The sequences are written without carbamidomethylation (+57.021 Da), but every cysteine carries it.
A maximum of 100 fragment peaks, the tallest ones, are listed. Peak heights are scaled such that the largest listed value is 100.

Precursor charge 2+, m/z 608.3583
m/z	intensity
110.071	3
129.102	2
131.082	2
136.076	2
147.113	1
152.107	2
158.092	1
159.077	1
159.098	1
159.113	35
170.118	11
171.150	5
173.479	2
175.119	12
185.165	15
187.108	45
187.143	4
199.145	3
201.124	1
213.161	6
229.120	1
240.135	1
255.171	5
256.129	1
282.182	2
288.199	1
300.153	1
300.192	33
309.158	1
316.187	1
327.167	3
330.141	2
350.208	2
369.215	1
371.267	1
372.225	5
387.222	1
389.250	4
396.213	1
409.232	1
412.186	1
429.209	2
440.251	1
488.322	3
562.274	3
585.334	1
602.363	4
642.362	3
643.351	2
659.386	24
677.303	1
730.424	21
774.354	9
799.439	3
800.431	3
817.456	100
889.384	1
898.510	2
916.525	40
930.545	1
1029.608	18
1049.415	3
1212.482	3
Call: SVLVSAGNVK[+86.0368]R
Confidence in the match: probable
PTMs: hydroxyisobutyrylation on K10
Formula: C52H94N16O17
Error: +3.1 ppm
Explained intensity: 81%
Bond coverage: 9 of 10
Organism: Mus musculus
Neutral mass: 1214.702 Da
Order not fixed by the main ion series: S1-V2
Assignments:
- y1, 175.119
- y2, 389.250
- y3, 488.322
- y4, 602.363
- y5, 659.386
- y6, 730.424
- y7, 817.456
- y7^2, 409.232
- y8, 916.525
- y9, 1029.608
- b2, 187.108
- b3, 300.192
- y1-17, 158.092
- y2-17, 372.225
- y4-17, 585.334
- y5-17, 642.362
- y7-18, 799.439
- y7-17, 800.431
- y8-18, 898.510
- b3-18, 282.182
- a2, 159.113
- int SA-28, 131.082
- int SA, 159.077
- int VL-28, 185.165
- int VL, 213.161
- int SAGN, 330.141

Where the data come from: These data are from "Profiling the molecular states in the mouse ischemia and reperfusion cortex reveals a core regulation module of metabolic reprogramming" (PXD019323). This sample is of Mus musculus origin. Digestion: trypsin. MS/MS on Q Exactive Plus, fragmentation by HCD.